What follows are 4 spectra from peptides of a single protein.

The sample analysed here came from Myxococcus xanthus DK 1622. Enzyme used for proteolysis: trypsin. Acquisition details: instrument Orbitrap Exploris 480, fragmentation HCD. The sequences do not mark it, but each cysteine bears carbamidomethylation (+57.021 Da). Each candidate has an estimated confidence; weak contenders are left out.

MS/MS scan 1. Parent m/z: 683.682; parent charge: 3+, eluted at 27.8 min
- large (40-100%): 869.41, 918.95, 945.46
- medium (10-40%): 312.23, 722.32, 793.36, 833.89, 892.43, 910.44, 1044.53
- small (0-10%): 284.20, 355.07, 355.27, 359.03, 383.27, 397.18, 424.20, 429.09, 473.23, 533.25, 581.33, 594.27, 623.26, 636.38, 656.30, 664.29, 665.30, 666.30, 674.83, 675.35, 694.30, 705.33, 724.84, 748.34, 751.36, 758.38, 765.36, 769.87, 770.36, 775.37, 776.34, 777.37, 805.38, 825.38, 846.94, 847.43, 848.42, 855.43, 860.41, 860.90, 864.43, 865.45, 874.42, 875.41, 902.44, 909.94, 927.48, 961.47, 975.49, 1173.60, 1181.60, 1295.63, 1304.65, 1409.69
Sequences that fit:
* VIVAGAENNHVPALMGWDR: secure, 99%
Identified fragments: 533.25 = y4; 664.29 = y5; 777.37 = y6; 848.42 = y7; 945.46 = y8; 473.23 = y8^2; 1044.53 = y9; 1181.60 = y10; 1295.63 = y11; 1409.69 = y12; 705.33 = y12^2; 769.87 = y13^2; 805.38 = y14^2; 833.89 = y15^2; 869.41 = y16^2; 918.95 = y17^2; 975.49 = y18^2; 312.23 = b3; 383.27 = b4; 825.38 = y15-NH3^2; 860.41 = y16-H2O^2; 860.90 = y16-NH3^2; 909.94 = y17-H2O^2; 910.44 = y17-NH3^2; 355.27 = a4; 284.20 = internal-IVA

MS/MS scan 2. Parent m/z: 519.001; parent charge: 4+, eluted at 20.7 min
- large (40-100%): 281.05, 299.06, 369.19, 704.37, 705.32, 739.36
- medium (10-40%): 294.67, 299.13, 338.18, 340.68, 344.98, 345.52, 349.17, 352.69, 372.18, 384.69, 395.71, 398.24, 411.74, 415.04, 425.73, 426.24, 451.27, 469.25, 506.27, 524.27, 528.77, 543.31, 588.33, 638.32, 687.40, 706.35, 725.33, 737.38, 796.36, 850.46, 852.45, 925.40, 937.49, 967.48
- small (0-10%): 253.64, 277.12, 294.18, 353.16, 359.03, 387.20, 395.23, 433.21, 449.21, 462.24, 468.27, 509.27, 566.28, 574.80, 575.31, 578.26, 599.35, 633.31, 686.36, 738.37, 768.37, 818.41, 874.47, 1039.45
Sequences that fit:
* YEREFAENPSYVHLYR: secure, 99%
Identified fragments: 338.18 = y2; 451.27 = y3; 588.33 = y4; 294.67 = y4^2; 687.40 = y5; 850.46 = y6; 425.73 = y6^2; 937.49 = y7; 469.25 = y7^2; 345.52 = y8^3; 574.80 = y9^2; 449.21 = b3; 578.26 = b4; 725.33 = b5; 796.36 = b6; 925.40 = b7; 1039.45 = b8; 566.28 = y9-NH3^2; 739.36 = y12-H2O^2; 768.37 = a6; 299.13 = internal-NPS
Probably co-isolated: GKEFQDITNETFK, charge 3, m/z 519.59; its peaks: 294.18 = y2; 395.23 = y3; 462.24 = b4; 524.27 = y4; 638.32 = y5; 705.32 = b6; 852.45 = y7

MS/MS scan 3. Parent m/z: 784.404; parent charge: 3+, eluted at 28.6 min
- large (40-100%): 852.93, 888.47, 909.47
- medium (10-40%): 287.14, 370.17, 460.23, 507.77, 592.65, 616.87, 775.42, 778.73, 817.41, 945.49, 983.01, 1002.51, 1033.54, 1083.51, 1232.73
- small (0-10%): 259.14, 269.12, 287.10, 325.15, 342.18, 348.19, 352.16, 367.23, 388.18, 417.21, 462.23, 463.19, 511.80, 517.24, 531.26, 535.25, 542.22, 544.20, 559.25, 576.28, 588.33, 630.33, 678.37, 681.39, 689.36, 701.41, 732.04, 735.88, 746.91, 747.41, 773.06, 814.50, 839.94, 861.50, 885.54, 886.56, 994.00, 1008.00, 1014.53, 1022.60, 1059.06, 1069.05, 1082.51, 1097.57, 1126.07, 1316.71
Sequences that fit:
* YAINNPEGMEPLHALLKPGMR: secure, 99%
Identified fragments: 460.23 = y4; 588.33 = y5; 701.41 = y6; 814.50 = y7; 885.54 = y8; 1022.60 = y9; 511.80 = y9^2; 1232.73 = y11; 616.87 = y11^2; 681.39 = y12^2; 746.91 = y13^2; 775.42 = y14^2; 839.94 = y15^2; 888.47 = y16^2; 945.49 = y17^2; 1002.51 = y18^2; 1059.06 = y19^2; 348.19 = b3; 462.23 = b4; 576.28 = b5; 994.00 = y18-NH3^2; 559.25 = b5-NH3; 1014.53 = b19-H2O^2; 778.73 = prec-NH3^3; 342.18 = internal-INN; 747.41 = y13^2 iso1

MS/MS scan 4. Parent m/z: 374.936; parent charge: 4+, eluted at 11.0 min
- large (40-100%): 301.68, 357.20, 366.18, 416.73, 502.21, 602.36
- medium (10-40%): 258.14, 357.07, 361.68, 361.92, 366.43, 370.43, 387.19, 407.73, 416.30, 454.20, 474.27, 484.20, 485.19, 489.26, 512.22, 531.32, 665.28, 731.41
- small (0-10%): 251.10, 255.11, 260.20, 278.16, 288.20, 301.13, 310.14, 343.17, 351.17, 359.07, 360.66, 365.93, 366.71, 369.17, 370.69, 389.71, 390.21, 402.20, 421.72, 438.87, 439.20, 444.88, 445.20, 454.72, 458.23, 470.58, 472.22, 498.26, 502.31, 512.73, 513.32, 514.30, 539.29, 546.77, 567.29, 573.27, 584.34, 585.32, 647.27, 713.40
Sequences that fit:
* KEEDYTEADRLK: secure, 99%
Identified fragments: 260.20 = y2; 416.30 = y3; 531.32 = y4; 602.36 = y5; 301.68 = y5^2; 731.41 = y6; 416.73 = y7^2; 278.16 = y7^3; 498.26 = y8^2; 258.14 = b2; 387.19 = b3; 502.21 = b4; 665.28 = b5; 513.32 = y4-H2O; 514.30 = y4-NH3; 713.40 = y6-H2O; 357.20 = y6-H2O^2; 407.73 = y7-H2O^2; 489.26 = y8-H2O^2; 546.77 = y9-H2O^2; 485.19 = b4-NH3; 647.27 = b5-H2O; 370.43 = prec-H2O^4; 343.17 = internal-ADR; 472.22 = internal-EADR; 370.69 = prec-H2O^4 iso1

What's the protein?
LarA-like N-terminal domain-containing protein (MXAN_1529, Q1DC42).

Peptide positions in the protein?
YAINNPEGMEPLHALLKPGMR (65-85), KEEDYTEADRLK (283-294), YEREFAENPSYVHLYR (441-456), VIVAGAENNHVPALMGWDR (483-501).

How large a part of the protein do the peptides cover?
The covered part amounts to 68 of 536 residues (13%).